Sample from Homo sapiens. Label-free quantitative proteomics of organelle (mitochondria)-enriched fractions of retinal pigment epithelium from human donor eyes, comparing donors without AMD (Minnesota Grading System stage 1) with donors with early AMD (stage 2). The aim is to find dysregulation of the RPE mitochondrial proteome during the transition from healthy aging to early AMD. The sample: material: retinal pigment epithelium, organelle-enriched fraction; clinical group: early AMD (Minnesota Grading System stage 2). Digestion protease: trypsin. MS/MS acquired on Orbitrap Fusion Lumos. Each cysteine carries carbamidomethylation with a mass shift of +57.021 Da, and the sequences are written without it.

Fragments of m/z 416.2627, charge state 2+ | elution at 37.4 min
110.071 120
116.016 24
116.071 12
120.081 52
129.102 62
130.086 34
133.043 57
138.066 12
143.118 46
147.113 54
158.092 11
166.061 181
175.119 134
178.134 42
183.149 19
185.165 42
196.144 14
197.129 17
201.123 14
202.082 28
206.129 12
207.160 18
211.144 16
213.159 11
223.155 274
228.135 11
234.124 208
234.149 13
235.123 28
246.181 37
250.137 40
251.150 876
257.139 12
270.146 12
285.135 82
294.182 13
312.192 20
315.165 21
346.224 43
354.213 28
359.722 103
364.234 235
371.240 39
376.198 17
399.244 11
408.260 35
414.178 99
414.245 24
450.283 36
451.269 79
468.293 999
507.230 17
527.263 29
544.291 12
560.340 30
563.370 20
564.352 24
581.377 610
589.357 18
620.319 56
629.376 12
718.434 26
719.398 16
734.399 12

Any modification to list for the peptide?
No reportable modification.

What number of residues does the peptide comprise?
7 residues.

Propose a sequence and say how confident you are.
LHLPPVR
Probability correct: 0.99

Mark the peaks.
y1 (175.119), y3 (371.240), y4 (468.293), y5 (581.377), y6 (718.434), y6++ (359.722), b2 (251.150), b3 (364.234), y1-NH3 (158.092), y3-NH3 (354.213), y4-H2O (450.283), y4-NH3 (451.269), y5-NH3 (564.352), b3-H2O (346.224), a2 (223.155), int. LP-CO (183.149), int. PV (197.129), int. LP (211.144), int. PPV (294.182), immonium H (110.071)

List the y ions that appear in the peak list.
y1, y3, y4, y5 and y6.

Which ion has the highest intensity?
You are looking at y4 at m/z 468.293, which corresponds to the last 4 residues (PPVR), charge 1+.

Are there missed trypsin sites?
Missed sites: 0.